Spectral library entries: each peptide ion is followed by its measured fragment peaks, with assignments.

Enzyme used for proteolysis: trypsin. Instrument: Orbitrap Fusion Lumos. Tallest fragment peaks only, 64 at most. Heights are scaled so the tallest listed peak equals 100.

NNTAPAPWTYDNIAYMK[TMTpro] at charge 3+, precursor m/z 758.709
136.075;31 [immonium Y]
207.112;9
212.066;7 [b2-NH3]
226.812;11
226.828;26
229.093;35 [b2]
232.176;7
256.144;7 [int(PW-CO)]
267.115;5
284.139;18 [int(PW)]
295.103;12
305.214;9 [cleaved tag]
312.129;56 [b3-H2O]
313.113;6 [b3-NH3]
330.140;21 [b3]
357.150;6
365.157;8
367.176;10 [int(PWT-H2O)]
383.166;40 [b4-H2O]
385.186;15 [int(PWT)]
393.139;5 [int(YDN)]
401.177;8 [b4]
424.232;4
450.315;7
451.319;100 [y1]
452.230;7 [int(PAPW)]
494.189;4 [int(TYDN)]
522.356;8
530.238;5
532.340;5
535.266;5
546.354;11
553.277;6 [int(PAPWT)]
569.268;6 [b6]
581.362;7
582.359;94 [y2]
607.269;4
617.431;4
645.426;20
659.444;12
662.375;6
663.279;22 [int(PWTYD)]
698.328;4
730.513;5
745.423;76 [y3]
777.320;20 [int(PWTYDN)]
816.459;79 [y4]
831.367;11
852.396;6 [b8]
862.408;5
890.404;8
900.385;5
929.543;9 [y5]
935.434;6 [b9-H2O]
936.423;5 [b9-NH3]
944.420;4
945.409;17
1016.450;4
1030.497;5
1057.039;5
1058.493;10
1158.616;5 [y7]
1321.661;4
1346.575;4
Probability correct: 99%

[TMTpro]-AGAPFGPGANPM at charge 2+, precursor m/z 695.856
155.081;8 [int(GP)]
212.102;11 [int(NP)]
226.119;6 [int(GAP)]
226.821;27
230.170;2
233.180;2
247.111;81 [y2]
255.145;3
283.140;4 [int(ANP)]
285.090;4
295.140;4
301.184;13
302.149;6 [int(PFG)]
305.214;5 [cleaved tag]
327.100;17
340.161;20 [int(PGAN)]
344.126;7 [y3-NH3]
352.159;5
361.154;8 [y3]
376.251;18 [b1]
397.182;12
403.229;14
428.228;1
433.272;17 [b2]
451.320;5
451.756;3
456.224;4 [int(PFGPG)]
471.262;4
476.314;20 [a3]
499.267;3
503.308;3
504.309;100 [b3]
527.262;3 [int(PFGPGA)]
541.293;1
549.801;2
557.373;2
563.801;3
586.264;4 [y6]
596.285;2
601.359;5 [b4]
613.306;1
624.276;2
641.302;7
643.286;3 [y7]
658.350;1
687.345;2 [precursor-NH3++]
720.434;17 [a5]
745.273;2
747.429;2
748.430;48 [b5]
777.460;3 [a6]
804.450;2
805.451;70 [b6]
915.586;1
959.525;7 [b8]
1002.568;6 [a9]
1030.558;7 [b9]
1099.588;3
1116.610;3 [a10]
1144.601;10 [b10]
1229.655;3
1231.673;2
1232.687;3
1235.681;2
Probability correct: 99%

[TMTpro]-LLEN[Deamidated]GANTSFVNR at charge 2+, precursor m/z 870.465
205.478;3
226.814;31
226.830;28
233.180;6
272.134;5 [y2-NH3]
298.139;4
305.214;12 [cleaved tag]
323.224;4
378.177;3
388.229;5 [y3]
388.287;6
390.304;8 [a1]
395.203;37
404.284;4
418.297;22 [b1]
444.207;7
451.321;12
476.215;4
487.964;3
531.382;13 [b2]
550.799;5
579.377;4
585.308;5
591.282;4
622.328;4 [y5]
660.423;9 [b3]
668.613;3
696.367;3
723.377;6 [y6]
745.272;4
775.453;15 [b4]
837.420;5 [y7]
842.429;3
853.379;4
861.464;15 [precursor-H2O++]
903.511;9 [b6]
965.478;66 [y9]
1010.487;3
1017.553;4 [b7]
1070.551;3
1080.509;14 [y10]
1187.625;5 [b9-H2O]
1209.556;12 [y11]
1322.632;21 [y12]
1435.717;4
1468.801;4
1507.746;7
1508.767;4
1561.768;15
1578.788;51
1579.785;100
1583.802;15
1607.779;5
Probability correct: 99%

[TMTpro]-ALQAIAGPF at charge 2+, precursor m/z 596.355
120.080;44 [immonium F]
155.081;8
175.118;9
212.103;9
226.824;21
249.122;13
263.138;49 [y2]
264.658;5
277.118;11
287.168;9
287.671;9
309.200;6
314.194;4
320.159;12 [y3]
322.705;5
336.703;5
344.718;6
359.170;5
365.214;4
376.250;15 [b1]
419.203;6
419.256;17
436.230;4
448.284;3
451.318;6
476.277;100
489.334;17 [b2]
516.255;10
517.257;13
533.281;28
534.284;29
566.347;3
573.332;3
589.399;3 [a3]
617.393;30 [b3]
644.401;11
672.398;18
680.349;22
681.353;33
688.429;57 [b4]
702.428;3
712.392;3
713.404;3
729.419;39
730.422;45
773.518;6 [a5]
792.381;5
800.496;3
801.509;21 [b5]
809.390;11
810.394;17
828.488;8
829.492;11
872.549;11 [b6]
929.572;7 [b7]
940.458;2
956.461;9
957.463;22
958.464;26
977.586;1
1057.536;3
1112.562;1
1113.549;6
1213.617;2
Probability correct: 99%

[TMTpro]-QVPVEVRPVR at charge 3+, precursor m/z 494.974
169.133;7
175.119;21 [y1]
201.100;3
226.818;13
226.834;3
239.150;3
255.110;5
256.108;2
260.173;2
272.137;7
273.134;7
313.708;47 [y5++]
315.201;4
327.183;4
343.211;4
344.209;5
354.213;4 [y3-NH3]
371.206;4
371.239;20 [y3]
372.203;5
405.277;3 [a1]
425.239;2 [int(VPVE)]
433.273;42 [b1]
467.776;8 [y8-NH3++]
470.309;4
476.290;22 [y8++]
504.345;5 [a2]
510.314;6 [y4-NH3]
525.825;13 [y9++]
531.339;2
532.341;41 [b2]
556.839;4 [b7++]
581.341;7 [int(PVEVR)]
584.386;3
609.380;11 [y5-NH3]
640.904;9
652.876;11
653.377;13
661.389;59
661.889;100
663.898;16
713.428;3
720.418;3
728.464;3 [b4]
738.351;2
738.426;19 [y6-NH3]
755.455;3 [y6]
777.464;3
794.493;2
795.472;17
837.495;9 [y7-NH3]
857.509;8 [b5]
891.540;11
894.541;2
909.553;10
917.523;2
933.558;3 [y8-H2O]
934.545;46 [y8-NH3]
951.573;44 [y8]
1033.611;8 [y9-NH3]
1050.639;9 [y9]
1119.666;5
1147.663;2
1148.664;5
Probability correct: 99%